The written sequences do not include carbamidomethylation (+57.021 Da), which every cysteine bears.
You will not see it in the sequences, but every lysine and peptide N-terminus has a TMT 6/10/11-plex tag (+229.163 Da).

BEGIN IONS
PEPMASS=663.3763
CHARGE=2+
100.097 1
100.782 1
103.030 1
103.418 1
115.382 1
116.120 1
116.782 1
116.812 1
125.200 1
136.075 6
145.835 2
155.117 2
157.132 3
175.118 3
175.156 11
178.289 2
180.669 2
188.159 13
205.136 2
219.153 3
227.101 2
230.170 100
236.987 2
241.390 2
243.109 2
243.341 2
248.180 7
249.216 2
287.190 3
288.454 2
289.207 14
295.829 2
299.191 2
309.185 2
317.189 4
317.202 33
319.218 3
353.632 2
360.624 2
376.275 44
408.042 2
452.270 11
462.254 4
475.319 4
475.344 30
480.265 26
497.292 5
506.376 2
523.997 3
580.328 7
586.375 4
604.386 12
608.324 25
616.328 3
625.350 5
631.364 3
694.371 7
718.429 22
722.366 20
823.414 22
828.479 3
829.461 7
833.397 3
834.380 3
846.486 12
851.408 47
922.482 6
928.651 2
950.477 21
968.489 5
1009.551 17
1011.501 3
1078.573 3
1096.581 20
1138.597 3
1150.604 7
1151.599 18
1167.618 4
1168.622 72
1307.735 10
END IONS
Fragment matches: {"136.075": "imm(Y)", "230.170": "intact tag", "243.109": "internal-QN", "289.207": "a(1)", "317.202": "b(1)", "376.275": "y(1)", "452.270": "a(2)", "462.254": "b(2)-H2O", "475.344": "y(2)", "480.265": "b(2)", "580.328": "a(3)", "586.375": "y(3)-H2O", "604.386": "y(3)", "608.324": "b(3)", "694.371": "a(4)", "718.429": "y(4)", "722.366": "b(4)", "823.414": "a(5)", "828.479": "y(5)-H2O", "829.461": "y(5)-NH3", "833.397": "b(5)-H2O", "834.380": "b(5)-NH3", "846.486": "y(5)", "851.408": "b(5)", "922.482": "a(6)", "950.477": "b(6)", "1009.551": "y(6)"}
ID: SYQNEVK [very strong]
Monoisotopic mass: 1324.7393 Da | Error: -0.9 ppm | Explained intensity: 66% | Taxon: Mus musculus | Residues whose order the peaks leave open: none

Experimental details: This one is from Mus musculus. Conditions of this sample: strain: C57BL/6J; genotype: wild type. Digested with trypsin. Data acquired on Orbitrap Fusion Lumos.